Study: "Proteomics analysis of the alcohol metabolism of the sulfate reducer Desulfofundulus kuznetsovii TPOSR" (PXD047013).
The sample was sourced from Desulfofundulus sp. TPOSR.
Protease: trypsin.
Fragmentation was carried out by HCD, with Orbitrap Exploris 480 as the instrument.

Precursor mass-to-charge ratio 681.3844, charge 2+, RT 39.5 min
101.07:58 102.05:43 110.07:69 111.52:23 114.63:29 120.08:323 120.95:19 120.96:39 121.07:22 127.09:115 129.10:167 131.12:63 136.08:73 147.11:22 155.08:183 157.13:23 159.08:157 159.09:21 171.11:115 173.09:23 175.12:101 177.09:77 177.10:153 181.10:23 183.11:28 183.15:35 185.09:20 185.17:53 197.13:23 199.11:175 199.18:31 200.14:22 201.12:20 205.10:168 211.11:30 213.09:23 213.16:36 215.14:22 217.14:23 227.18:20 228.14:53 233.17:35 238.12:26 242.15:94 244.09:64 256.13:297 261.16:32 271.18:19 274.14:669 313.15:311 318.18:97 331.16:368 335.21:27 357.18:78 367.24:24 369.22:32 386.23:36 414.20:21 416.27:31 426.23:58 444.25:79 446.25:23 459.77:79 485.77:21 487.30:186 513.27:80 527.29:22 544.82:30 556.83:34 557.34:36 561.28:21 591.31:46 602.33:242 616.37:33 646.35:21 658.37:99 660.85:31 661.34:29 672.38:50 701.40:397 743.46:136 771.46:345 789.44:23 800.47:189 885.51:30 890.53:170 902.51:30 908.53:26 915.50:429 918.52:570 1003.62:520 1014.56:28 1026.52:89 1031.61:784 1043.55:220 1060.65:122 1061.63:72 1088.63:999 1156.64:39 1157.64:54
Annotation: 177.09 is y2+, 274.14 is y3+, 331.16 is y4+, 444.25 is y5+, 591.31 is y6+, 367.24 is b3+, 658.37 is b6+, 771.46 is b7+, 386.23 is b7++, 918.52 is b8+, 459.77 is b8++, 1031.61 is b9+, 1088.63 is b10+, 544.82 is b10++, 159.08 is y2-H2O+, 256.13 is y3-H2O+, 313.15 is y4-H2O+, 426.23 is y5-H2O+, 743.46 is a7+, 890.53 is a8+, 1003.62 is a9+, 672.38 is precursor-H2O++, 127.09 is GP-CO internal, 155.08 is GP internal, 171.11 is IG internal, 181.10 is PT-H2O internal, 199.11 is PT internal, 233.17 is FI-CO internal, 261.16 is FI internal, 318.18 is FLG internal, 369.22 is LGPT internal, 120.08 is imm. F
Best match: RPIGSFIFLGPTG
Conf.: near certain
Molecular formula: C65H100N16O16
Monoisotopic mass: 1360.7503 Da
Precursor mass error: +2.9 ppm
Share of listed intensity explained: 61%
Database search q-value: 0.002
Measured neutral mass: 1360.754 Da
Order taken from the database: R1-I3, G4-F6, T12-G13